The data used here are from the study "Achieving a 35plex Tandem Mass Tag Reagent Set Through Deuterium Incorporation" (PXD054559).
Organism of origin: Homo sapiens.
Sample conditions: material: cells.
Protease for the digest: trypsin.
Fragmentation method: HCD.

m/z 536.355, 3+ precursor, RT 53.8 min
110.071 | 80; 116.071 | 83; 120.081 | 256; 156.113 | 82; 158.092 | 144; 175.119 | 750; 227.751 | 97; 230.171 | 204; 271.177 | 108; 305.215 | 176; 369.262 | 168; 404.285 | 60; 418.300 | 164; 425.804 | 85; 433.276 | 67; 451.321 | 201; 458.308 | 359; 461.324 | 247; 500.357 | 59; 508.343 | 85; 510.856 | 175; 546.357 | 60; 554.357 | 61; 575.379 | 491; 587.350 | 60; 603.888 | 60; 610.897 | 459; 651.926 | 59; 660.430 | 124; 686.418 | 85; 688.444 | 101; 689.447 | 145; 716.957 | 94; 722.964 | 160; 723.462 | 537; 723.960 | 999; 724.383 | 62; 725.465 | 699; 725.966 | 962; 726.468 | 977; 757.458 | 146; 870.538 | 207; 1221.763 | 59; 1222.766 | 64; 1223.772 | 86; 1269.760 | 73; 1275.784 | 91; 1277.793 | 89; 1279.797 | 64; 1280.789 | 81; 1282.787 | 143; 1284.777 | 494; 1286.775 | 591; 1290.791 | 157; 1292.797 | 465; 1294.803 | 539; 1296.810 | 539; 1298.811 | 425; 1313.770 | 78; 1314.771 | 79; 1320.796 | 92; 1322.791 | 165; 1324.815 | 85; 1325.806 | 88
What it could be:
1. [TMTpro]-K[TMTpro]LAVEAVLR | high
Chemical formula: C61[13C]14H133N15[15N]4O18; Explained intensity: 26%; Precursor neutral mass: 1606.043 Da; Residues whose order the peaks leave open: none
Marked peaks: 175.119 = y1+ | 575.379 = b5++ | 610.897 = b6++ | 458.308 = y4+ | 461.324 = b3++ | 870.538 = y8+ | 305.215 = intact tag | 510.856 = b4++ | 369.262 = b1++ | 757.458 = y7+ | 158.092 = y1-NH3+ | 660.430 = b7++ | 271.177 = y2-NH3+ | 686.418 = y6+ | 425.804 = b2++ | 587.350 = y5+